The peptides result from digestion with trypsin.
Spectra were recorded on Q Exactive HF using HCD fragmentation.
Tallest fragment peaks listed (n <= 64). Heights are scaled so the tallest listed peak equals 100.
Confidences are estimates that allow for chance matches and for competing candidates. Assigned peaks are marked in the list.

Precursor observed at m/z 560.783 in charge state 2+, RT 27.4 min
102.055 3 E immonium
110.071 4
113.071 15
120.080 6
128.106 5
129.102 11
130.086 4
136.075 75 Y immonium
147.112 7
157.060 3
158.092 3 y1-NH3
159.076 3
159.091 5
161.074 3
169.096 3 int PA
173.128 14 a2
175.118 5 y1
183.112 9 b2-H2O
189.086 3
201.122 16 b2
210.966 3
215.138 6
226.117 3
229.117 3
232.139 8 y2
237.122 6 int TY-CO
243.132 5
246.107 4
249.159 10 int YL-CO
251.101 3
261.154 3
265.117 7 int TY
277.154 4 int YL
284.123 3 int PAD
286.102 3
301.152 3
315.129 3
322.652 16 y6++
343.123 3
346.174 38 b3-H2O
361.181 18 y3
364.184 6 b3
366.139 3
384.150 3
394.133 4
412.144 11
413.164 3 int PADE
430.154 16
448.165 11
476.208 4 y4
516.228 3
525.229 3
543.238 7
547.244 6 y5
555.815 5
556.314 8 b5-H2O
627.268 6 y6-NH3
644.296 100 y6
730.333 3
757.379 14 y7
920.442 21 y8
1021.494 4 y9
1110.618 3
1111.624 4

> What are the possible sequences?
VTYLPADEGR
Confidence in the match: secure, 99%

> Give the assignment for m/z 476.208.
The peak at m/z 476.208 is assigned to y4, which represents the last 4 residues (DEGR), charge 1+.

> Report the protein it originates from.
Filamin-A-like (LOC116305872, A0A6P8IWE9, Actinia tenebrosa), residues 1289 to 1298.